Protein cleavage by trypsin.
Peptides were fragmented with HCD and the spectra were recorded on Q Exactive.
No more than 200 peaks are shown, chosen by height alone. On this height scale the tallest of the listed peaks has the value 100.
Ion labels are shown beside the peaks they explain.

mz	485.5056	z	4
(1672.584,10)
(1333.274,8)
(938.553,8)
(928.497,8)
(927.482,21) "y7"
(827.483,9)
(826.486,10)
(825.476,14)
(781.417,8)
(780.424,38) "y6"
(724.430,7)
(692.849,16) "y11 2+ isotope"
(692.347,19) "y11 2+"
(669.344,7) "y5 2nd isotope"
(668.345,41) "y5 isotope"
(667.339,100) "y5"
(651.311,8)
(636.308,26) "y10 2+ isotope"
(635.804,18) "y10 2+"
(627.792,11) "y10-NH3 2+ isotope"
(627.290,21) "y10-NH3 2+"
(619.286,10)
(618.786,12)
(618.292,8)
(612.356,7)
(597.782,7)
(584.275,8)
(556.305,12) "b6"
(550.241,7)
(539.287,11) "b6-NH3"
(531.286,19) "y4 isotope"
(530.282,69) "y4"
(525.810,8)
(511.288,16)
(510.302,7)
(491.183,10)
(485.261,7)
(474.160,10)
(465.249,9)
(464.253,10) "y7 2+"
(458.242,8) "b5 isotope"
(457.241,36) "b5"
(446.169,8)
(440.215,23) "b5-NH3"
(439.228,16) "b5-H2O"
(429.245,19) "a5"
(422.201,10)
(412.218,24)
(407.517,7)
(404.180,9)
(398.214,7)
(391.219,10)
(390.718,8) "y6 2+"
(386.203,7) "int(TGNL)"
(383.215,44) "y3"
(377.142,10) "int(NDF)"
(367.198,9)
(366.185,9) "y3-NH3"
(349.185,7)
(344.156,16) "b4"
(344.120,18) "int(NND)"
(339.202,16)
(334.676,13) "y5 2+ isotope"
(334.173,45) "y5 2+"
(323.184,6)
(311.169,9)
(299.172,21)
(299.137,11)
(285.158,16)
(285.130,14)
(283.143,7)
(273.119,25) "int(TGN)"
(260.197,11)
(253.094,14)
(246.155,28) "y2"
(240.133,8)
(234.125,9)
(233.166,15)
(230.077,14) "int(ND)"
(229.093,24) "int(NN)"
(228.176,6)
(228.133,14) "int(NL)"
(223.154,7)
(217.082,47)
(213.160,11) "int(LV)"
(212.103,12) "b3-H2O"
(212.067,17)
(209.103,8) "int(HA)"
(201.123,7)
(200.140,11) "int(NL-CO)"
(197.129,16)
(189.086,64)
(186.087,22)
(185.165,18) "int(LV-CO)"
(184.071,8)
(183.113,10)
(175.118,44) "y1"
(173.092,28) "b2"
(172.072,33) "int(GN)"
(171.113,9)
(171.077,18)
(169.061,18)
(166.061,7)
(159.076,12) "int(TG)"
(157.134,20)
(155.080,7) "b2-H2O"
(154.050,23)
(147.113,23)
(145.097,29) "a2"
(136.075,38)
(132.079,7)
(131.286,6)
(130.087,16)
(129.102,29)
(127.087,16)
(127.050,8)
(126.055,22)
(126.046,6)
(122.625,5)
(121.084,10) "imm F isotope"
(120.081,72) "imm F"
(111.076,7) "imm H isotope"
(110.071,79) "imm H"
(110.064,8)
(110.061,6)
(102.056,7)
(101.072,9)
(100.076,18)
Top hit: ATGNLVINNDFIHFHAR (confident, 99%)
Chemical formula: C87H131N27O24
Mass error: +3.7 ppm
Explained intensity: 55%
Bonds covered: 12 of 16
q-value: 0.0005
Residues the ladder does not order: A1-T2, G3-N4, N8-D10